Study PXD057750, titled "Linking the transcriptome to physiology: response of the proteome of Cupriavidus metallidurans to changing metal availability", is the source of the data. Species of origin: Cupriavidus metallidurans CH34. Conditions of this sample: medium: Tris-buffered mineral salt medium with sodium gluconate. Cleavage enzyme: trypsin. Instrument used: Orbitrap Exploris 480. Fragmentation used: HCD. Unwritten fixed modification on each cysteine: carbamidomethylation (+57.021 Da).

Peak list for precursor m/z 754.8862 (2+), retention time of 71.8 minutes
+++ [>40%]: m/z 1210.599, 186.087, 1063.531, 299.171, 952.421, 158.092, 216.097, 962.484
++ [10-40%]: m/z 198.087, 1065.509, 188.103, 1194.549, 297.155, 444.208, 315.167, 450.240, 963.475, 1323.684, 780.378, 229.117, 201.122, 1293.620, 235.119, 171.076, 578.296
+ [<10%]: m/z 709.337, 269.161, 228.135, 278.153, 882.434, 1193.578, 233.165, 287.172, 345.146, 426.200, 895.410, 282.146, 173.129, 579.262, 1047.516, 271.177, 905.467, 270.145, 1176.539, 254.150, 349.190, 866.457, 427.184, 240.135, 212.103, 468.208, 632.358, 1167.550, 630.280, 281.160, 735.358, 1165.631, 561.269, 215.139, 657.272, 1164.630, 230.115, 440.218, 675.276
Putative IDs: {"NAIFTGGIRPHYY": "very high, 99%"}
PTMs: none | Mass error: +0.4 ppm | Explained intensity: 54% | Cleavages seen: 8 of 12 | Source protein: Dihydroorotase (pyrC, Q1LRD4) | Species: Cupriavidus metallidurans | Precursor neutral mass: 1507.758 Da
Ion assignments: a2 at 158.092, b2 at 186.087, TGG-H2O internal at 198.087, TGG internal at 216.097, GGI internal at 228.135, PH internal at 235.119, a3 at 271.177, b3-H2O at 281.160, b3-NH3 at 282.146, b3 at 299.171, y2 at 345.146, y4 at 579.262, y5 at 735.358, y7 at 905.467, y8 at 962.484, y9 at 1063.531, b11 at 1164.630, b11 M+1 at 1165.631, y10-NH3 at 1193.578, y10 at 1210.599, y11 at 1323.684